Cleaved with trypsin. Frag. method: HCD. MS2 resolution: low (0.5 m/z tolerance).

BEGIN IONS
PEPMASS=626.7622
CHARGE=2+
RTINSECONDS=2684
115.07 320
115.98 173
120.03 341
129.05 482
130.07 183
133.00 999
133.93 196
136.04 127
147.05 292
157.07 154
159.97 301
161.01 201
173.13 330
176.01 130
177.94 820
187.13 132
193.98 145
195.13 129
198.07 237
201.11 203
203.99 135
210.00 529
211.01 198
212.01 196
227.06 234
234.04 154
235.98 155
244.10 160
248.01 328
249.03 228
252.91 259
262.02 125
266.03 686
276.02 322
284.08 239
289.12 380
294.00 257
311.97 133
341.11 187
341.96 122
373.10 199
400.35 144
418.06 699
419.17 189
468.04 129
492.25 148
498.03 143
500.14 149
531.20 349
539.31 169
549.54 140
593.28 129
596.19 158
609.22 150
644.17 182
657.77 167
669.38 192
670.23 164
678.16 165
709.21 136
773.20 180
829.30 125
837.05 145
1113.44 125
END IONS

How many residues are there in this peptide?
Number of residues: 10.

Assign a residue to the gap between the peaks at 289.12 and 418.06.
The distance between the peaks is 128.94, which fits the residue mass of glutamate (E), 129.04.

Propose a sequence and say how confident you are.
C(+57.02)QEILEVDC(+57.02)S
Reliability: very strong
Could also be: -

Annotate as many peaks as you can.
y2 266.03, y5 609.22, b2 289.12, b3 418.06, b4 531.20, b5 644.17, b6 773.20, a1 133.00, b3 13C 419.17

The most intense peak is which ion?
Peak m/z 133.00 -> a1: the first residue (C), charge 1+, minus CO.

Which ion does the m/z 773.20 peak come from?
m/z: 773.20 | Ion: b6 | Description: the first 6 residues (CQEILE), charge 1+

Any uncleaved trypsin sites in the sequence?
No site was missed.

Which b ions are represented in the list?
b2, b3, b4, b5 and b6.